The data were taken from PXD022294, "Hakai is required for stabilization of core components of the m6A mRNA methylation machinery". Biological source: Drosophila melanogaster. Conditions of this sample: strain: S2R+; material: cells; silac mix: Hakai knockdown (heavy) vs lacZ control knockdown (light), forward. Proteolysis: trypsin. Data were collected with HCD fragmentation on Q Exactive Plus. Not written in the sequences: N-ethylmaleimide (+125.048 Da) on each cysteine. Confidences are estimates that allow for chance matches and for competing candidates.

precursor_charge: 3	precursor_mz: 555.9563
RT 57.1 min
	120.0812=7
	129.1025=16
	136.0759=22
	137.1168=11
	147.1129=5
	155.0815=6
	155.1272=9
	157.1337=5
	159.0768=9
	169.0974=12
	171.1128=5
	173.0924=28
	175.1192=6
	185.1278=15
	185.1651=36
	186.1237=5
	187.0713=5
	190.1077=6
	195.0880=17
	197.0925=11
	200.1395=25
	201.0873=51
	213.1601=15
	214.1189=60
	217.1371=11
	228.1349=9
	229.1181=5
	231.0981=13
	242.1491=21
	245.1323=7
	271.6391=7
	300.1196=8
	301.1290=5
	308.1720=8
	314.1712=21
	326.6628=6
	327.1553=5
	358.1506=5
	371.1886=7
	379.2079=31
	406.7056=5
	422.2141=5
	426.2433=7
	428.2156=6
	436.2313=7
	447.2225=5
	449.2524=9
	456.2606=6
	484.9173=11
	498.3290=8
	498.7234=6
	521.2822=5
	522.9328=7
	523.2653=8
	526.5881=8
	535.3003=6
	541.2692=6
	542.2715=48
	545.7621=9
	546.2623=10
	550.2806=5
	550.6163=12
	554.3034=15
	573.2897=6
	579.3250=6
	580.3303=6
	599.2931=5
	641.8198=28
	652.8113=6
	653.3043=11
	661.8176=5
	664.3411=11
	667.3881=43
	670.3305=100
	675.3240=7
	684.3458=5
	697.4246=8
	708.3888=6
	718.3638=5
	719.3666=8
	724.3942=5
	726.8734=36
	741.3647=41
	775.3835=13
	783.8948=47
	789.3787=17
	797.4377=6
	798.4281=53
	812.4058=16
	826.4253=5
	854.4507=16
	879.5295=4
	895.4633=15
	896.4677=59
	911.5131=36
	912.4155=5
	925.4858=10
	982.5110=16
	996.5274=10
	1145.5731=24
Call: VNIGHYQLAQYHGR(+10) - 99%
Modifications: a heavy SILAC label on R14
Monoisotopic mass: 1664.8411 Da
Share of listed intensity explained: 51%
Bond coverage: 13 of 13
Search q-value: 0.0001
Measured neutral mass: 1664.847 Da
Order taken from the database: none
Fragment matches: imm Y (136.0759); internal IG (171.1128); y1 (185.1278); a2 (186.1237); y3++ (190.1077); internal GH (195.0880); b2-NH3 (197.0925); internal NI-CO (200.1395); b2 (214.1189); internal NI (228.1349); y2 (242.1491); y4++ (271.6391); internal HY (301.1290); internal IGH (308.1720); y5-NH3++ (327.1553); internal GHY (358.1506); y6++ (371.1886); y3 (379.2079); b7++ (406.7056); internal NIGH (422.2141); y11+++ (447.2225); y12+++ (484.9173); b5 (521.2822); y13+++ (522.9328); y13+++ isotope (523.2653); y4 (542.2715); p-NH3+++ (550.2806); y9++ (573.2897); y10++ (641.8198); y5-NH3 (653.3043); y11-NH3++ (661.8176); y5 (670.3305); b6 (684.3458); y12-NH3++ (718.3638); y12++ (726.8734); y6 (741.3647); y13-NH3++ (775.3835); y13++ (783.8948); b7 (812.4058); y7 (854.4507); b8 (925.4858); y8 (982.5110); b9 (996.5274); y9 (1145.5731)